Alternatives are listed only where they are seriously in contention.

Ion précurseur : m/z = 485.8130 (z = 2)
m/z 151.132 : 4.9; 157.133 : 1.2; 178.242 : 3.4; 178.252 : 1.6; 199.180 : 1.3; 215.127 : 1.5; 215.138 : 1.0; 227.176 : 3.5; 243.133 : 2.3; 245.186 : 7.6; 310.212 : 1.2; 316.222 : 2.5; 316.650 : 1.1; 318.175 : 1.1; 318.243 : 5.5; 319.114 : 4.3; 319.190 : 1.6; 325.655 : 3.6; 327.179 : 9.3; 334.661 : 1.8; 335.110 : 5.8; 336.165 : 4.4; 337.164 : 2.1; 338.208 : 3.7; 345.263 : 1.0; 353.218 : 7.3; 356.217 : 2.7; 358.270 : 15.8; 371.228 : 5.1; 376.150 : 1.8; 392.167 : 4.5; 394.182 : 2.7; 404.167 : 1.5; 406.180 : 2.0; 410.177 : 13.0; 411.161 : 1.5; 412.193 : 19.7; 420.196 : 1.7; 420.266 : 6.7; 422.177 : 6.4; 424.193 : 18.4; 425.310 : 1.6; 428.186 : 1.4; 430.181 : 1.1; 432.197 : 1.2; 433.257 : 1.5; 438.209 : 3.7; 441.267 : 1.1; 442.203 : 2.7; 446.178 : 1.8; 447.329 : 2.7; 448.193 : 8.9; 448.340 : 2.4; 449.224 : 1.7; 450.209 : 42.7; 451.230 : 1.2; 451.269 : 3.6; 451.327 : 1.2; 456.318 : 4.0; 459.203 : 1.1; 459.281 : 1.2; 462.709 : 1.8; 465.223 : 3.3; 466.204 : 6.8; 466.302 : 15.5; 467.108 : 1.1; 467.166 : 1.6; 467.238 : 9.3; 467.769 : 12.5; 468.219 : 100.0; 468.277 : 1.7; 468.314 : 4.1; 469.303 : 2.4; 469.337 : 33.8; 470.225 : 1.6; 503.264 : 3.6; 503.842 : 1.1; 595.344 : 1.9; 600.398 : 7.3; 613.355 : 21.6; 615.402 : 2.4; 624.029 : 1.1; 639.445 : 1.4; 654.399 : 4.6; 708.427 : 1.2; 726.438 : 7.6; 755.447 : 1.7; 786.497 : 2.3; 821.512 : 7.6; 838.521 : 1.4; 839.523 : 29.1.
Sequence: ALSVIELLL
Certainty: medium, 70%
Other contenders: EIKLEILL [very low, 30%]
Precursor neutral mass: 969.611 Da
Identified fragments (best match):
157.13  a2
227.18  y2-H2O
245.19  y2
338.21  internal IEL-H2O
353.22  b4-H2O
356.22  internal IEL
358.27  y3
371.23  b4
466.30  b5-H2O
469.30  y4-H2O
595.34  b6-H2O
600.40  y5
613.36  b6
708.43  b7-H2O
726.44  b7
786.50  y7
821.51  b8-H2O
839.52  b8

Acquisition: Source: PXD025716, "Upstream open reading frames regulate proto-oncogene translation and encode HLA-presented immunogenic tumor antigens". The biological source of the sample is Homo sapiens. Sample details: material: CD34-enriched hematopoietic progenitor cells from mobilized blood; clinical group: benign (no hematological malignancy); extract: HLA class I peptides (W6/32 immunoaffinity); method: nano-LC-MS/MS, Orbitrap Fusion Lumos, CID, positive. Protease: none. Ion dissociation was performed by CID.